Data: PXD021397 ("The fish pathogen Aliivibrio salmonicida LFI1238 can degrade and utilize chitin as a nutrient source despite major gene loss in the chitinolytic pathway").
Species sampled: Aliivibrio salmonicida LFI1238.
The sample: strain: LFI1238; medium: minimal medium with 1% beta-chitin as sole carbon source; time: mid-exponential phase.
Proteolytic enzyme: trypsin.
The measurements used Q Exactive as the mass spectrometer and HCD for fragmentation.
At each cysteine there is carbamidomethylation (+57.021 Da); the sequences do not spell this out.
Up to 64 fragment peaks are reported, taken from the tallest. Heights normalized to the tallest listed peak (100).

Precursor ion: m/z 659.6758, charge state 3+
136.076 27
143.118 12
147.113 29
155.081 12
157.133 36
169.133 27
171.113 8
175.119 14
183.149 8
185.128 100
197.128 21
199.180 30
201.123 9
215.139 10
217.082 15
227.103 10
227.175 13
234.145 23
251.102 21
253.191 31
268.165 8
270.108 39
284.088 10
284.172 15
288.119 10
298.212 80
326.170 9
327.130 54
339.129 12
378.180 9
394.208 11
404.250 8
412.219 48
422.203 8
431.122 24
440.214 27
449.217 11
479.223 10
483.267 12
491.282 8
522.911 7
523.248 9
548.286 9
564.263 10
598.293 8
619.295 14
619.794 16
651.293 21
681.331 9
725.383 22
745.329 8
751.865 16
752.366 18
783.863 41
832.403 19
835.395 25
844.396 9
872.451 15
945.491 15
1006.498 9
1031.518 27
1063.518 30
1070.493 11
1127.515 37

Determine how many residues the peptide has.
Number of residues: 19.

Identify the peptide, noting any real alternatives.
IAILPGDGIGPEVM[+15.9949]DQAHK 0.99

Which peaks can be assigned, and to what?
147.113: y1, 157.133: a2, 185.128: b2, 268.165: internal LPG, 270.108: internal PGD, 284.172: y2, 298.212: b3, 326.170: internal PEV, 327.130: internal PGDG, 440.214: internal PGDGI, 483.267: y4, 564.263: y10^2, 598.293: y5, 681.331: y6-CH4SO, 745.329: y6, 751.865: y15-CH4SO^2, 752.366: y15-CH4SO^2 isotope, 783.863: y15^2, 844.396: y7, 1006.498: y9-CH4SO, 1063.518: y10-CH4SO, 1070.493: y9, 1127.515: y10

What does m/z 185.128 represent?
Peak m/z 185.128 -> b2: the first 2 residues (IA), charge 1+.

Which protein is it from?
3-isopropylmalate dehydrogenase (leuB, B6ELJ9), residues 8 to 26.

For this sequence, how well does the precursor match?
theoretical_mz=659.6752; error=+0.9 ppm.

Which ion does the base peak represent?
Assignment for m/z 185.128: b2, i.e. the first 2 residues (IA), charge 1+.